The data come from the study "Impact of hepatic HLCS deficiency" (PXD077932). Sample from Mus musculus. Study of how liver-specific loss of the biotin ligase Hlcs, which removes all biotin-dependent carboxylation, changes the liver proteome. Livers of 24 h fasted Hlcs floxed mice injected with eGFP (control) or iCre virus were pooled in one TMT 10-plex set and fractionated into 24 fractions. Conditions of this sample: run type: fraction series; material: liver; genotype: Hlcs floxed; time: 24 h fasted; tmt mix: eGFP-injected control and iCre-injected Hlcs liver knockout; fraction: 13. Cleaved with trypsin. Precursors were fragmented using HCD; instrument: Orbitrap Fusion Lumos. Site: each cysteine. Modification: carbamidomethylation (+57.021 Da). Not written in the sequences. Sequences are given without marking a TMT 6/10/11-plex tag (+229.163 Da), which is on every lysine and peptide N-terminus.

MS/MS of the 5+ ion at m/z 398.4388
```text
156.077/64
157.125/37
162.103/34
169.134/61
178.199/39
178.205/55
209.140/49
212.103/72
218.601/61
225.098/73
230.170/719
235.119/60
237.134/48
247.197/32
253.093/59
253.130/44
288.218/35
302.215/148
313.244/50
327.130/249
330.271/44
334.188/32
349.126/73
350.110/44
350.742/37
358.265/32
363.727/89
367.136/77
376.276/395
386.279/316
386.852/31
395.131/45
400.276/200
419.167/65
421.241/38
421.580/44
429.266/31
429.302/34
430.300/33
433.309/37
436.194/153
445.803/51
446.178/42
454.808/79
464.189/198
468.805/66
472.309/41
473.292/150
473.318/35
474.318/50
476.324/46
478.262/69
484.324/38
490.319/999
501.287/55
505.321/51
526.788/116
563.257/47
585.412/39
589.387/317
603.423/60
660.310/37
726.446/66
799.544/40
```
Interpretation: KP[Oxidation]VHPNDHVNK
Certainty: good, 90%
Also possible: -
PTMs: oxidation on P2
Monoisotopic mass: 1987.1572 Da
Precursor error: +0.2 ppm
Intensity explained: 67%
Protein: Fumarate hydratase, mitochondrial (Fh, P97807)
Position in protein: 170-180
Protein's organism: Mus musculus
Observed mass: 1987.158 Da
Peak annotations:
```text
156.077/64 ?
157.125/37 ?
162.103/34 ?
169.134/61 ?
178.199/39 ?
178.205/55 ?
209.140/49 int(VH-CO)
212.103/72 int(PN)
218.601/61 ?
225.098/73 int(DH-CO)
230.170/719 intact tag
235.119/60 int(HP)
237.134/48 int(VH)
247.197/32 ?
253.093/59 int(DH)
253.130/44 ?
288.218/35 ?
302.215/148 ?
313.244/50 ?
327.130/249 int(PND)
330.271/44 ?
334.188/32 int(VHP)
349.126/73 ?
350.110/44 ?
350.742/37 b2++
358.265/32 y1-H2O
363.727/89 y4++
367.136/77 int(NDH)
376.276/395 y1
386.279/316 ?
386.852/31 ?
395.131/45 ?
400.276/200 b3++
419.167/65 ?
421.241/38 y5++
421.580/44 b7+++
429.266/31 ?
429.302/34 ?
430.300/33 ?
433.309/37 ?
436.194/153 ?
445.803/51 ?
446.178/42 ?
454.808/79 ?
464.189/198 int(HPND)
468.805/66 b4++
472.309/41 y2-H2O
473.292/150 y2-NH3
473.318/35 ?
474.318/50 ?
476.324/46 ?
478.262/69 y6++
484.324/38 ?
490.319/999 y2
501.287/55 ?
505.321/51 ?
526.788/116 y7++
563.257/47 int(PNDHV)
585.412/39 ?
589.387/317 y3
603.423/60 ?
660.310/37 ?
726.446/66 y4
799.544/40 b3
```